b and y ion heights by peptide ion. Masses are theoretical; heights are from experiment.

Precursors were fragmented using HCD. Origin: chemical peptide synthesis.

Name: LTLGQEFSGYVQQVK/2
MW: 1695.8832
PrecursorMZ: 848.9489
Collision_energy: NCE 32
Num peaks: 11
147.113 41 y1
215.139 76 b2
502.298 51 y4
601.367 46 y5
764.430 17 y6
821.452 51 y7
908.484 100 y8
1055.552 88 y9
1184.595 58 y10
1312.653 20 y11
1369.675 69 y12

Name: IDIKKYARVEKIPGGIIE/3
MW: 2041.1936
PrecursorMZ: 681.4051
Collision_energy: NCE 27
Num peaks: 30
148.060 36 y1
229.118 11 b2
261.145 80 y2
342.202 5 b3
374.229 1 y3
470.297 2 b4
494.801 3 b8++
544.335 1 b9++
598.392 4 b5
608.856 3 b10++
641.380 2 y12++
672.904 7 b11++
698.408 2 y7
722.912 8 y13++
729.446 30 b12++
761.456 2 b6
777.972 12 b13++
786.959 19 y14++
806.483 3 b14++
826.503 1 y8
834.993 22 b15++
851.007 12 y15++
891.535 100 b16++
907.549 7 y16++
948.077 12 b17++
965.062 4 y17++
988.594 2 b8
1216.705 2 b10
1344.800 1 b11
1457.884 2 b12

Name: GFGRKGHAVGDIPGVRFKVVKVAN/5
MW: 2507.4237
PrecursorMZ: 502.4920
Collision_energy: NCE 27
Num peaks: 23
133.061 11 y1
204.098 1 y2
265.668 1 y5++
303.166 1 y3
315.203 2 y6++
361.521 6 b11+++
370.701 4 b7++
406.220 5 b8++
431.261 4 y4
438.607 41 y12+++
455.754 5 b9++
476.301 3 y13+++
484.265 6 b10++
530.330 6 y5
541.778 100 b11++
598.320 34 b12++
608.880 16 y11++
627.352 8 b18+++
657.406 45 y12++
660.374 2 b19+++
675.357 2 b14++
740.395 2 b7
849.507 1 y16++

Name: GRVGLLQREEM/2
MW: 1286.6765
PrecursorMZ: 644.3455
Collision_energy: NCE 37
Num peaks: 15
150.058 27 y1
214.130 46 b2
313.198 14 b3
440.777 22 b8++
483.304 29 b5
505.299 15 b9++
569.820 28 b10++
596.388 70 b6
615.835 14 y10++
692.303 30 y5
724.446 42 b7
805.387 52 y6
918.471 28 y7
975.493 100 y8
1074.561 73 y9

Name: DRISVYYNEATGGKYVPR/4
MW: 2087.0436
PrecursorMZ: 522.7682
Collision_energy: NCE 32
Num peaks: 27
175.119 20 y1
186.124 3 y3++
272.135 4 b2
272.172 33 y2
360.214 1 y6++
367.695 3 b6++
371.240 12 y3
385.219 4 b3
388.724 9 y7++
439.248 23 y8++
452.230 3 y12+++
472.251 28 b4
474.767 32 y9++
534.303 21 y4
539.288 35 y10++
571.320 100 b5
596.309 71 y11++
658.346 3 y17+++
677.841 47 y12++
719.420 10 y6
734.383 73 b6
759.373 9 y13++
776.441 20 y7
877.489 20 y8
897.446 9 b7
948.526 13 y9
1077.569 2 y10

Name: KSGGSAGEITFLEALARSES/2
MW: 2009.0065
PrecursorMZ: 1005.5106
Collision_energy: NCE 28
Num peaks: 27
216.134 11 b2
417.209 12 b5
478.226 13 y4
488.246 24 b6
545.268 11 b7
549.263 20 y5
662.347 14 y6
674.310 75 b8
674.841 6 b14++
733.380 41 y13++
733.384 41 y7
787.394 100 b9
844.952 31 b17++
862.427 34 y8
888.442 26 b10
888.468 26 b18++
897.947 6 y18++
941.463 19 y19++
952.989 67 b19++
975.511 30 y9
1035.510 14 b11
1122.579 31 y10
1148.595 9 b12
1223.627 47 y11
1277.637 8 b13
1336.711 28 y12
1348.674 7 b14

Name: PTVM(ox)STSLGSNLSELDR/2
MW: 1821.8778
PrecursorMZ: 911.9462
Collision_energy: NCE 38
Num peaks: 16
175.119 100 y1
199.108 65 b2
290.146 17 y2
298.176 37 b3
403.230 29 y3
445.212 18 b4
532.273 12 y4
619.305 31 y5
732.389 13 y6
846.432 16 y7
933.464 27 y8
990.485 95 y9
1103.569 47 y10
1190.601 62 y11
1291.649 36 y12
1378.681 58 y13

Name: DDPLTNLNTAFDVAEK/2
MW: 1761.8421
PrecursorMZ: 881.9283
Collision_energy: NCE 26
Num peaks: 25
147.113 6 y1
276.155 5 y2
328.114 27 b3
347.193 17 y3
441.198 13 b4
446.261 6 y4
542.246 15 b5
561.288 8 y5
656.289 3 b6
661.833 2 y12++
708.356 12 y6
766.901 100 y14++
769.373 14 b7
779.393 12 y7
824.415 2 y15++
880.441 16 y8
883.416 3 b8
984.463 2 b9
994.484 43 y9
1107.568 22 y10
1221.611 37 y11
1322.659 43 y12
1416.664 2 b13
1435.743 4 y13
1532.796 2 y14

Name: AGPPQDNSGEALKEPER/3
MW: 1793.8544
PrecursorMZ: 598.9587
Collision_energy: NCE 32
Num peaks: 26
129.066 2 b2
175.119 6 y1
226.119 9 b3
323.171 3 b4
329.680 3 y5++
386.222 2 y6++
401.214 15 y3
421.740 5 y7++
451.230 1 b5
486.261 1 y8++
514.772 1 y9++
530.257 14 y4
558.288 2 y10++
615.310 6 y11++
658.352 14 y5
672.823 11 y12++
736.852 11 y13++
771.436 4 y6
785.379 100 y14++
833.905 8 y15++
842.473 4 y7
862.416 2 y16++
1028.537 2 y9
1115.569 1 y10
1229.612 1 y11
1344.639 3 y12